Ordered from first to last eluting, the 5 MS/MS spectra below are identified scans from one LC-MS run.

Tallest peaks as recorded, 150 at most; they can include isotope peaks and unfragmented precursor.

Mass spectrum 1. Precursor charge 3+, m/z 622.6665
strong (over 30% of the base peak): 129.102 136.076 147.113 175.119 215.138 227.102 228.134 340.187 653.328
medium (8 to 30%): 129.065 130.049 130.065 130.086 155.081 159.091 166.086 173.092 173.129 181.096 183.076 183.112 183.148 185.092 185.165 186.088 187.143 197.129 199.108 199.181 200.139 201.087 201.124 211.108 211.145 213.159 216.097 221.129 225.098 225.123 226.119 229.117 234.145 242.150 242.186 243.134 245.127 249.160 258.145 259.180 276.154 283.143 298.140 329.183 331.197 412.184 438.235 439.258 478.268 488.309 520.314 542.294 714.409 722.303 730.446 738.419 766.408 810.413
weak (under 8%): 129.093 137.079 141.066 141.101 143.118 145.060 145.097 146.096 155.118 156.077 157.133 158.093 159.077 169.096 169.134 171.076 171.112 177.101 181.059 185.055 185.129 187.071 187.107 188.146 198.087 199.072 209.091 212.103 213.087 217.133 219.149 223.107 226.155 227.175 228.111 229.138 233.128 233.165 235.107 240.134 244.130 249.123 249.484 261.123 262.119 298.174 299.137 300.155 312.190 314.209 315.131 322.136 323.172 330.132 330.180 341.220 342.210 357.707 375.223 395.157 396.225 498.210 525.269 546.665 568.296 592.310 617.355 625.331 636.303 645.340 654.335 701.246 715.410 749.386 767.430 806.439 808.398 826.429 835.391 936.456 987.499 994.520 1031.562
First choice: LPQGEQLLDSAPEIVEK [0.90]
Peak assignments: y1-H2O+ 129.102, y1-NH3+ 130.086, y1+ 147.113, a2+ 183.148, b2+ 211.145, y2-H2O+ 258.145, y2+ 276.154, y6++ 357.707, y3+ 375.223, b4+ 396.225, y4+ 488.309, b5+ 525.269, y5+ 617.355, a6+ 625.331, b6-NH3+ 636.303, b6+ 653.328, b6+ M+1 654.335, y6+ 714.409, y6+ M+1 715.410, a7+ 738.419, b7-NH3+ 749.386, b7+ 766.408, y7-H2O+ 767.430, y9+ 987.499, b9+ 994.520

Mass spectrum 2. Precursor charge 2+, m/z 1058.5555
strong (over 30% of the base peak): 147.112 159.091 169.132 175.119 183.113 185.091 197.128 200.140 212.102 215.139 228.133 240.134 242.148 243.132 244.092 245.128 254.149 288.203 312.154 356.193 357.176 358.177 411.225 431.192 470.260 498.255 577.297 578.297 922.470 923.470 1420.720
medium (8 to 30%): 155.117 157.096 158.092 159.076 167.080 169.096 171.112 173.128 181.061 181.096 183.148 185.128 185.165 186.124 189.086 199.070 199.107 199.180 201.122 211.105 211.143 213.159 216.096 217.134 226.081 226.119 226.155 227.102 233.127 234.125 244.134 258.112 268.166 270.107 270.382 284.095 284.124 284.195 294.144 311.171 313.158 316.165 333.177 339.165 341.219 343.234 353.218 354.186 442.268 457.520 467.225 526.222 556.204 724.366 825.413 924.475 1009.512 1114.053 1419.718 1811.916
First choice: LENIQVPVDVSPTFPFADK [0.99]
Peak assignments: y1+ 147.112, a2+ 215.139, b2+ 243.132, b2+ M+1 244.134, PVD internal 312.154, PVD internal M+1 313.158, PFA internal 316.165, y3+ 333.177, b3-H2O+ 339.165, IQV internal 341.219, NIQ internal 356.193, b3+ 357.176, b3+ M+1 358.177, VPVD internal 411.225, PFAD internal 431.192, a4+ 442.268, b4+ 470.260, PVDVS internal 498.255, y5+ 577.297, y5+ M+1 578.297, y6+ 724.366, y7+ 825.413, y8+ 922.470, y8+ M+1 923.470, y8+ M+2 924.475, y13+ 1419.718, y13+ M+1 1420.720

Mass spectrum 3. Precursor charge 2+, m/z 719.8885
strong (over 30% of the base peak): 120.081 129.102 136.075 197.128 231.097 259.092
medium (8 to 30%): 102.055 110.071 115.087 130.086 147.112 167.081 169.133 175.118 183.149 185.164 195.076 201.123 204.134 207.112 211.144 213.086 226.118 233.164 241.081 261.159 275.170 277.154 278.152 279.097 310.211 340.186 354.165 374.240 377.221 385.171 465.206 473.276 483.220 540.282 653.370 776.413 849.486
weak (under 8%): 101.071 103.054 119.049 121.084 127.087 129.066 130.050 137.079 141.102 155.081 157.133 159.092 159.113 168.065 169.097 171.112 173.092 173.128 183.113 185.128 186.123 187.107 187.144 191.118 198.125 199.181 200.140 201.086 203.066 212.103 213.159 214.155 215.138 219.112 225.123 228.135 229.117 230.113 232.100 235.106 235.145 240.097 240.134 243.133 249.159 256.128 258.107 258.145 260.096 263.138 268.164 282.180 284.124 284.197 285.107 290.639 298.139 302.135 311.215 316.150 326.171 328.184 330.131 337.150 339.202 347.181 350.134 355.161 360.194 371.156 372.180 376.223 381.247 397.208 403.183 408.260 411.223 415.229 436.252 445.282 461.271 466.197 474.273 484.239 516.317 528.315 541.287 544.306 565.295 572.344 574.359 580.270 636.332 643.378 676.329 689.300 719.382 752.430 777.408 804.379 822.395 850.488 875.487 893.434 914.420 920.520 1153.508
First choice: EELFAPVLYVMK [0.99]
Peak assignments: a1+ 102.055, immonium F 120.081, immonium F M+1 121.084, y1-H2O+ 129.102, y1-NH3+ 130.086, immonium Y 136.075, immonium Y M+1 137.079, y1+ 147.112, a2+ 231.097, a2+ M+1 232.100, b2-H2O+ 241.081, b2+ 259.092, b2+ M+1 260.096, APV internal 268.164, y2+ 278.152, PVL internal 310.211, PVL internal M+1 311.215, b3-H2O+ 354.165, y3-NH3+ 360.194, b3+ 372.180, VLY internal 376.223, y3+ 377.221, APVL internal 381.247, FAPV internal 415.229, PVLY internal 473.276, y4+ 540.282, y4+ M+1 541.287, PVLYV internal 572.344, y5+ 653.370, y6+ 752.430, y7+ 849.486, y7+ M+1 850.488, y8+ 920.520
Probable co-eluting peptide: QEPQPLEAYDLVSDLSVAGK/3 at m/z 720.37, with y2+ 204.134, b2+ 258.107, y3+ 275.170, b3+ 355.161, y4+ 374.240, y5+ 461.271, b4+ 483.220, b5+ 580.270, y8+ 776.413, b7+ 822.395, y9+ 875.487, b8+ 893.434

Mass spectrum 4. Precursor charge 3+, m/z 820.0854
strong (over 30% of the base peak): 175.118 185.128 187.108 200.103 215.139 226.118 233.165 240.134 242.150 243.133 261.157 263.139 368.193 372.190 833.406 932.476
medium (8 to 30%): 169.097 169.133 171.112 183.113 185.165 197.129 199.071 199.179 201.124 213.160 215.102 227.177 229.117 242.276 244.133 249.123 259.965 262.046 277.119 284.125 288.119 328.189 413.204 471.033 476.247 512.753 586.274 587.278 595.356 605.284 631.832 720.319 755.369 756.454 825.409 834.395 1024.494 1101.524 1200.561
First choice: IEIDDPAAQAIEFLVIDESQNK [0.90]
Peak assignments: a2+ 215.139, PAA internal 240.134, b2+ 243.133, y2-NH3+ 244.133, y2+ 261.157, DPA internal 284.125, VID internal 328.189, PAAQ internal 368.193, y3-NH3+ 372.190, y4+ 476.247, b5+ 586.274, y5-H2O+ 587.278, y5+ 605.284, y6+ 720.319, b8+ 825.409, y7+ 833.406, y8+ 932.476, b10+ 1024.494

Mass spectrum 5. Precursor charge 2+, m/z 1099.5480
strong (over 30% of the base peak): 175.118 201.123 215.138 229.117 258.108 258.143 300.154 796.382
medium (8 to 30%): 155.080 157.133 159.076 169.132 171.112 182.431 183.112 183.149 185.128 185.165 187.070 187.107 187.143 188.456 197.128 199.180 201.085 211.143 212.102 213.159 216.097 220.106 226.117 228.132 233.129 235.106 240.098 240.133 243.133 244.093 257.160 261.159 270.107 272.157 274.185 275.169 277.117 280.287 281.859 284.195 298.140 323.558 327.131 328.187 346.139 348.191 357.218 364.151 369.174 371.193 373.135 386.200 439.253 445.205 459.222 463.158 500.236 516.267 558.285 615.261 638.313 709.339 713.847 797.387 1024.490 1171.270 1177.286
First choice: IDAADLESFLVDISASFEQK [0.90]
Peak assignments: a2+ 201.123, b2+ 229.117, y2-H2O+ 257.160, DAA internal 258.108, y2-NH3+ 258.143, a3+ 272.157, y2+ 275.169, b3+ 300.154, LVD internal 328.187, ESF-H2O internal 346.139, SFL internal 348.191, ESF internal 364.151, b4+ 371.193, DAAD internal 373.135, y3-H2O+ 386.200, y5+ 638.313, y6+ 709.339, y7+ 796.382, y7+ M+1 797.387, y9+ 1024.490

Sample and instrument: The protease used was trypsin. Fragmentation mode: HCD.